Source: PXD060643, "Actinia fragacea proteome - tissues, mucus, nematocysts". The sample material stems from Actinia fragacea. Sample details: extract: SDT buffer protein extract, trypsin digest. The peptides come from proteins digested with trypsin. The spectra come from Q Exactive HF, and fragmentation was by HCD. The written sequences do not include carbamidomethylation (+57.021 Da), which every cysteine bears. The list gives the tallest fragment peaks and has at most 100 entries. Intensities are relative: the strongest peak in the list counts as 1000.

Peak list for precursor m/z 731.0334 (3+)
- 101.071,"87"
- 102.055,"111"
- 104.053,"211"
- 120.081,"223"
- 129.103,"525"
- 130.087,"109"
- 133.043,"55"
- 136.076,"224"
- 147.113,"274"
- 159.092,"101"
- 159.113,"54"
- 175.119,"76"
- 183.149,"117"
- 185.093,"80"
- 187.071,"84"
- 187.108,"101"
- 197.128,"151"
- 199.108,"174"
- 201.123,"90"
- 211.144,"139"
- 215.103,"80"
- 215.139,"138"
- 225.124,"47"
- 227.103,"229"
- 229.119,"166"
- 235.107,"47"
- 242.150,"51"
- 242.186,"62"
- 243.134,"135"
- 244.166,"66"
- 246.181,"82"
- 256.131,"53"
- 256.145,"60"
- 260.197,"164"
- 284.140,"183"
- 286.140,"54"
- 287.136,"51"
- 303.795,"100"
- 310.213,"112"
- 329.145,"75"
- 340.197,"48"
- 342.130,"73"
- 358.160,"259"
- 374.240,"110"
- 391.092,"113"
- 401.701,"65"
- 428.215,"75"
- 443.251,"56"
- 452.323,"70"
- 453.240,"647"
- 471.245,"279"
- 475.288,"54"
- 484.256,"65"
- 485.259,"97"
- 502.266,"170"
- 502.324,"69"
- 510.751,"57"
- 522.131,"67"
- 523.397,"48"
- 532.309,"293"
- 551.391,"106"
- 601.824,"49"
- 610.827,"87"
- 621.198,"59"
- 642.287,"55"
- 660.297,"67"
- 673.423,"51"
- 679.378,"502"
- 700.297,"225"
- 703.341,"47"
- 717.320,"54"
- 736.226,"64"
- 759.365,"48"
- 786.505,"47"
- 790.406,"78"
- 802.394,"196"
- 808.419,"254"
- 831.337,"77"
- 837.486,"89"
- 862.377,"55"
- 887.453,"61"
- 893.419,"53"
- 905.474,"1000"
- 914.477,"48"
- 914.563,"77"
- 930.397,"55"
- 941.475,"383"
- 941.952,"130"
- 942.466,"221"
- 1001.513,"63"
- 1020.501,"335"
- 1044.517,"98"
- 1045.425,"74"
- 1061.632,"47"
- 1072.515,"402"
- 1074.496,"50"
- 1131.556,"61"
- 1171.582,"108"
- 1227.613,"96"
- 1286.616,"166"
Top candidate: KLPIVCDDMVDPEFGTGAVK
Estimated confidence: 99%
Calculated monoisotopic mass: 2190.0701 Da | Mass error: +3.8 ppm | Matched intensity: 61% | Backbone bonds with an ion: 15 of 19 | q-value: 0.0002 | Source protein: Valine--tRNA ligase (LOC116300703, A0A6P8IFF6) | Residues: 401-420
Fragment matches: 102.06 = immonium E, 104.05 = immonium M, 120.08 = immonium F, 129.10 = y1-H2O, 130.09 = y1-NH3, 133.04 = immonium C(cam), 147.11 = y1, 159.11 = y3++, 183.15 = LP-CO internal, 187.11 = VD-CO internal, 199.11 = PE-CO internal, 211.14 = LP internal, 215.10 = VD internal, 227.10 = PE internal, 242.19 = b2, 246.18 = y2, 287.14 = GTGA internal, 310.21 = PIV internal, 342.13 = DPE internal, 374.24 = y4, 391.09 = CDD internal, 452.32 = b4, 453.24 = y9++, 471.25 = b8++, 475.29 = y5, 510.75 = y10++, 522.13 = CDDM internal, 523.40 = a5, 532.31 = y6, 551.39 = b5, 679.38 = y7, 700.30 = PIVCDD internal, 790.41 = y8-H2O, 808.42 = y8, 905.47 = y9, 941.48 = b8, 1020.50 = y10, 1044.52 = a9, 1072.52 = b9, 1171.58 = b10, 1286.62 = b11